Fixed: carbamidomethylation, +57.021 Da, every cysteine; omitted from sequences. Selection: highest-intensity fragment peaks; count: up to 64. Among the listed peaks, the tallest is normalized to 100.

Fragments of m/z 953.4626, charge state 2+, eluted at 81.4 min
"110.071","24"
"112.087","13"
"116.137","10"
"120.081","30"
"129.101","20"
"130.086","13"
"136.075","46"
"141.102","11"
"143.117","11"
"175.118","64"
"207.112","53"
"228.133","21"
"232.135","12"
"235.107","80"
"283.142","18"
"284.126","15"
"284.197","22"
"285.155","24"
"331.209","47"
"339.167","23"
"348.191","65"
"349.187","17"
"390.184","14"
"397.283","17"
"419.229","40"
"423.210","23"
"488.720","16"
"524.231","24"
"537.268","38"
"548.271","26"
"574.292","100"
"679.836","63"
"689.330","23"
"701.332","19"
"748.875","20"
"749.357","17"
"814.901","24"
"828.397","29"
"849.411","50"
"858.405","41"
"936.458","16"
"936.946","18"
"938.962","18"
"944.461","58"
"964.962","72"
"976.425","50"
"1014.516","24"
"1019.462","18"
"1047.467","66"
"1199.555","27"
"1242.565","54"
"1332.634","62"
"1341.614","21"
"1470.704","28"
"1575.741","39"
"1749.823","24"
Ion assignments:
175.118 → y1 +R
331.209 → y3 +VG
574.292 → y5 +NE
689.330 → y6 +D
537.268 → y9²⁺ +VER
679.836 → y12²⁺ +VGE
235.107 → b2 +SF
348.191 → b3 +L
419.229 → b4 +A
548.271 → b5 +E
1332.634 → b12
1575.741 → b14 +NE
828.397 → y7-NH3
1242.565 → y11-NH3
1470.704 → y13-NH3
207.112 → a2
944.461 → precursor-H2O²⁺
112.087 → R-NH3 immonium
120.081 → F immonium
Candidates:
#1 SFLAEVGEVERDNEVGR [fairly high]
Chemical formula: C80H128N24O30; Calculated mass: 1904.9228 Da; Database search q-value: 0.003; From protein: Chaperone DnaJ-domain superfamily protein (At5g22080, Q9C580); Position in protein: 14-30; Observed mass: 1904.911 Da; Order not shown by the fragments: S1-F2, V6-E8, V9-R11, N13-E14, V15-G16

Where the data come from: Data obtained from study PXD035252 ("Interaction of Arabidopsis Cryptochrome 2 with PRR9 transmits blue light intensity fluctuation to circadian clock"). Taxon: Arabidopsis thaliana. Sample details: genotype: PRR9:PRR9-GFP transgenic; material: seedlings; treatment: blue light 40 µmol m-2 s-1; time: 5 h blue light from ZT0 (ZT5); medium: MS medium with 3% sucrose; extract: GFP-Trap immunoprecipitation of PRR9-GFP, on-bead trypsin digest. The protease here was trypsin. MS instrument: Orbitrap Fusion Lumos | fragmentation: HCD.